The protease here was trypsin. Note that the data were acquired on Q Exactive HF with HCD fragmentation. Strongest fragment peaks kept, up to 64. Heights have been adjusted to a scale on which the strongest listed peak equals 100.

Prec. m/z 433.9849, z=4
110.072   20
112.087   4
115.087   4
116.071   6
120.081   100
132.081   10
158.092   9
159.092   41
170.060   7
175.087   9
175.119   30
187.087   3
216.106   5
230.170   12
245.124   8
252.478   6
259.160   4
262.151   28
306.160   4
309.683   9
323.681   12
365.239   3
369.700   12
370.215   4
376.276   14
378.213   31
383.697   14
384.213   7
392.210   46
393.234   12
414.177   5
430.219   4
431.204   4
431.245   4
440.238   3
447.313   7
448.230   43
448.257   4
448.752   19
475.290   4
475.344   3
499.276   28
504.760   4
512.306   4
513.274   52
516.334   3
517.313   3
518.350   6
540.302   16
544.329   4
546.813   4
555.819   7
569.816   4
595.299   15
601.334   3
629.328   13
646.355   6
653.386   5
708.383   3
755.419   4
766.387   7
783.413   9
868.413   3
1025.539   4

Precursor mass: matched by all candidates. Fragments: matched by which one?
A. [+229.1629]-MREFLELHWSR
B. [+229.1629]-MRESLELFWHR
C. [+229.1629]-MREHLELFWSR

Best fit: C

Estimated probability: 0.99
What each peak is: 120.081 is F immonium, 513.274 is b_6++, 392.210 is b_4++, 448.230 is y_3+, 159.092 is W immonium, 175.119 is y_1+, 262.151 is y_2+, 110.072 is H immonium, 448.752 is b_5++, 595.299 is y_4+, 383.697 is b_4-NH3++, 629.328 is b_3-NH3+, 323.681 is b_3++, 230.170 is tag ion, 158.092 is y_1-NH3+, 783.413 is b_4+, 245.124 is y_2-NH3+, 766.387 is b_4-NH3+, 646.355 is b_3+, 216.106 is y_3-NH3++, 430.219 is y_3-H2O+, 1025.539 is b_6+, 431.204 is y_3-NH3+, 755.419 is a_4+, 569.816 is b_7++, 259.160 is b_2++, 112.087 is R-NH3 immonium, 504.760 is b_6-NH3++, 517.313 is b_2+, 708.383 is y_5+, 440.238 is b_5-NH3++